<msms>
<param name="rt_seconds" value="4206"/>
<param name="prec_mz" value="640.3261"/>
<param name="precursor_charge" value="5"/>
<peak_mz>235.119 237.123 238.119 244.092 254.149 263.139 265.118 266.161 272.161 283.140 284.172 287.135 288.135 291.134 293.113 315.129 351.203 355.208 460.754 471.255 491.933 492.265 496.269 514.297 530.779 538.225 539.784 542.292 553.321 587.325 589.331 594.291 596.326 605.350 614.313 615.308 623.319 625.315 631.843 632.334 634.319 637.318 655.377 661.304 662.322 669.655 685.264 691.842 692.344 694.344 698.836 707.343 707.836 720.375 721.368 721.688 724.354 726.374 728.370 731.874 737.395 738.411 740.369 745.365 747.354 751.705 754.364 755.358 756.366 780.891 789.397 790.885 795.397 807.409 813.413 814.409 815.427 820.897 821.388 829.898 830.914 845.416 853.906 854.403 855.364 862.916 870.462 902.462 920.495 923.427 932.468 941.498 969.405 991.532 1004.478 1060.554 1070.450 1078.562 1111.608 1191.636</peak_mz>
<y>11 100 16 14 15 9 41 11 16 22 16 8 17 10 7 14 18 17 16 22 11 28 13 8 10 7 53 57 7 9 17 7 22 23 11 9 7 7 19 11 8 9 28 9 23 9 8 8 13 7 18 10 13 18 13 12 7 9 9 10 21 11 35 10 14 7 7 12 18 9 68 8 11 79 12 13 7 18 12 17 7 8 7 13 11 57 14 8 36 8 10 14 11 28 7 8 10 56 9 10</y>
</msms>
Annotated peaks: [(284.17, "y2"), (355.21, "y3"), (492.27, "y4"), (605.35, "y5"), (720.38, "y6"), (807.41, "y7"), (920.50, "y8"), (460.75, "y8²⁺"), (991.53, "y9"), (496.27, "y9²⁺"), (1078.56, "y10"), (539.78, "y10²⁺"), (1191.64, "y11"), (596.33, "y11²⁺"), (631.84, "y12²⁺"), (737.40, "y14²⁺"), (491.93, "y14³⁺"), (471.26, "b4"), (542.29, "b5"), (655.38, "b6"), (870.46, "b8"), (941.50, "b9"), (1111.61, "b11"), (731.87, "b14²⁺"), (789.40, "b15²⁺"), (862.92, "b16²⁺"), (669.66, "b19³⁺"), (707.34, "b20³⁺"), (266.16, "y2-H2O"), (1060.55, "y10-H2O"), (530.78, "y10-H2O²⁺"), (587.33, "y11-H2O²⁺"), (263.14, "b5-NH3²⁺"), (738.41, "b7-H2O"), (780.89, "b15-NH3²⁺"), (853.91, "b16-H2O²⁺"), (854.40, "b16-NH3²⁺"), (514.30, "a5"), (254.15, "ALS-H2O internal"), (272.16, "ALS internal"), (283.14, "PNA internal"), (287.14, "TNA internal")]
Interpretation: (cam)-KVADALTNAVAHVDDM(ox)PNALSALSDLHAHK - 40%; else K(cam)VADALTNAVAHVDDM(ox)PNALSALSDLHAHK - 20%; else KVAD(cam)ALTNAVAHVDDM(ox)PNALSALSDLHAHK - 10%; else anything else - 30%
Observed mass: 3196.594 Da

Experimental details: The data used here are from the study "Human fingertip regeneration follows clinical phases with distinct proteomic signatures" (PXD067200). Taxon: Homo sapiens. Sample conditions: material: wound fluid; clinical group: fingertip amputation wound; treatment: silicone finger cap. Proteins were subjected to digestion with trypsin. The instrument was Q Exactive HF.